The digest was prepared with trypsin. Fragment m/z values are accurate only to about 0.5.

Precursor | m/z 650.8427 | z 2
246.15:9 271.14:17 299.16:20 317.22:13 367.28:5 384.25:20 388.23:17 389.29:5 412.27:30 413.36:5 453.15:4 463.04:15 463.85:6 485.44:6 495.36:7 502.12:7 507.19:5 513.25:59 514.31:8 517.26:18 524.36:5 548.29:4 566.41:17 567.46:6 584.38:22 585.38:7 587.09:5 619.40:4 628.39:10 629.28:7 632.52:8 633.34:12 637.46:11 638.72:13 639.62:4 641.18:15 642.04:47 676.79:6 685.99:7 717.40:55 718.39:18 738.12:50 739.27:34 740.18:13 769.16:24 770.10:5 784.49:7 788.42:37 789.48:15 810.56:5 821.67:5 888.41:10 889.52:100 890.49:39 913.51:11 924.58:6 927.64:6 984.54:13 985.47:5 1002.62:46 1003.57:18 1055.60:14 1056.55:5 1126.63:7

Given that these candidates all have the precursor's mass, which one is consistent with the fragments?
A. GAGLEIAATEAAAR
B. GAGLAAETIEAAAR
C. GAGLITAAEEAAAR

C, sequence GAGLITAAEEAAAR. Ion matches (b and y): 13 for A, 13 for B and 19 for C.

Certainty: 0.99
Peak identities: 246.15 y2, 271.14 a4, 299.16 b4, 317.22 y3, 384.25 a5, 388.23 y4, 389.29 y4 M+1, 412.27 b5, 413.36 b5 M+1, 485.44 a6, 495.36 b6-H2O, 513.25 b6, 514.31 b6 M+1, 517.26 y5, 566.41 b7-H2O, 567.46 b7-H2O M+1, 584.38 b7, 585.38 b7 M+1, 587.09 y12++, 628.39 y6-H2O, 637.46 b8-H2O, 642.04 prec-H2O++, 717.40 y7, 718.39 y7 M+1, 784.49 b9, 788.42 y8, 789.48 y8 M+1, 889.52 y9, 890.49 y9 M+1, 913.51 b10, 984.54 b11, 1002.62 y10, 1003.57 y10 M+1, 1055.60 b12, 1056.55 b12 M+1, 1126.63 b13